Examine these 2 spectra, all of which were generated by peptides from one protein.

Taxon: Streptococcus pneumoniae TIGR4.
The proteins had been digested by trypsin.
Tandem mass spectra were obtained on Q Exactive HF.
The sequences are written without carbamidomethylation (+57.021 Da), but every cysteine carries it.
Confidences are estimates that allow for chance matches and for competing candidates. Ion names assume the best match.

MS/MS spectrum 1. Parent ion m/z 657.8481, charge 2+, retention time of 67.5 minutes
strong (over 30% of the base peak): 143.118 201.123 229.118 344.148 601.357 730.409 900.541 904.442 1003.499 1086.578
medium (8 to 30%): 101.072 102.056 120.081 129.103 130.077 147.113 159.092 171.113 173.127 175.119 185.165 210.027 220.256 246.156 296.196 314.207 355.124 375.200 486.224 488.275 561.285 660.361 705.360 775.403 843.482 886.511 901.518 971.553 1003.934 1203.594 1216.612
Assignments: y1 = 175.119 | y2 = 246.156 | y3 = 375.200 | y4 = 488.275 | y5 = 601.357 | y6 = 730.409 | y7 = 843.482 | y9 = 971.553 | y10 = 1086.578 | b2 = 229.118 | b3 = 344.148 | a2 = 201.123 | int(GL-CO) = 143.118 | int(GL) = 171.113 | immonium E = 102.056
Call: VEDAGLEILEAR [almost certain]

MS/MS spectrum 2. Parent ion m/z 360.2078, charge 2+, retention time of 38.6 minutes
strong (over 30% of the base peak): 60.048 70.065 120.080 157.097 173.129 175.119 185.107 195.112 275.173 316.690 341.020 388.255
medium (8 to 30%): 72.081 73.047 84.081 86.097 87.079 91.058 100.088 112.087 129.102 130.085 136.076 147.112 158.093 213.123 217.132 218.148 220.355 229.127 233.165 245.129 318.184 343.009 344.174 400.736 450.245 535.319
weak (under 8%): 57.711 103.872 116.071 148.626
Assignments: y1 = 147.112 | y2 = 218.148 | y3 = 275.173 | y4 = 388.255 | y5 = 535.319 | y6 2+ = 316.690 | y1-H2O = 129.102 | y1-NH3 = 130.085 | a2 = 157.097 | int(PF-CO) = 217.132 | int(PF) = 245.129 | immonium P = 70.065 | immonium K-NH3 = 84.081 | immonium L/I = 86.097 | immonium F = 120.080
Call: SPFLGAK [almost certain]

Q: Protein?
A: Band 7 domain-containing protein (SP_2132, A0A0H2US28).

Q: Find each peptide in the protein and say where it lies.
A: SPFLGAK (113-119), VEDAGLEILEAR (239-250).

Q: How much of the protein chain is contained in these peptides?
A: They cover 6% of the protein, 19 of its 335 residues.